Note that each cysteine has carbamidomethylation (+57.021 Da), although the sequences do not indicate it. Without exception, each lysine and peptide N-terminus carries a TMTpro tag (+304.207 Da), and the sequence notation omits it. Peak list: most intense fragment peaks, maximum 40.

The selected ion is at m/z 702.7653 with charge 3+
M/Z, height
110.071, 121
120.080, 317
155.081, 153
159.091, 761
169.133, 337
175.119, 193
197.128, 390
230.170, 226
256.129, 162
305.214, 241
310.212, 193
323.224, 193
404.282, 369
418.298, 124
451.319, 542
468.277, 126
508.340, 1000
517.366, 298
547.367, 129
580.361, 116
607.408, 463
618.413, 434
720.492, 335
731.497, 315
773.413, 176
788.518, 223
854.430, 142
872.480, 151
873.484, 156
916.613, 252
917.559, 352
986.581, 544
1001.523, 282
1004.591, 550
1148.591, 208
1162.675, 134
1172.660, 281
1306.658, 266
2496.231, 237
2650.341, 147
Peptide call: VLTLGESWPVLVGK [0.99]
PTMs: only the fixed ones | Elemental formula: C87[13C]14H166N18[15N]4O25 | Calculated mass: 2105.2746 Da | Precursor error: -0.2 ppm | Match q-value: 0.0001 | Species: Mus musculus | Observed mass: 2105.274 Da | Order not fixed by the main ion series: P9-V10
Ion assignments:
451.319: y1
508.340: y2
607.408: y3
720.492: y4
916.613: y6
404.282: b1
517.366: b2
618.413: b3
731.497: b4
788.518: b5
917.559: b6
1004.591: b7
986.581: b7-H2O
1172.660: b8-H2O
169.133: internal-PV-CO
197.128: internal-PV
310.212: internal-PVL
159.091: immonium W
305.214: cleaved tag

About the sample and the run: The sample comes from Mus musculus. Sample details: material: chondrocytes; extract: total protein (unenriched); fraction: 11. Proteins were proteolysed with trypsin. The instrument used was Orbitrap Fusion Lumos.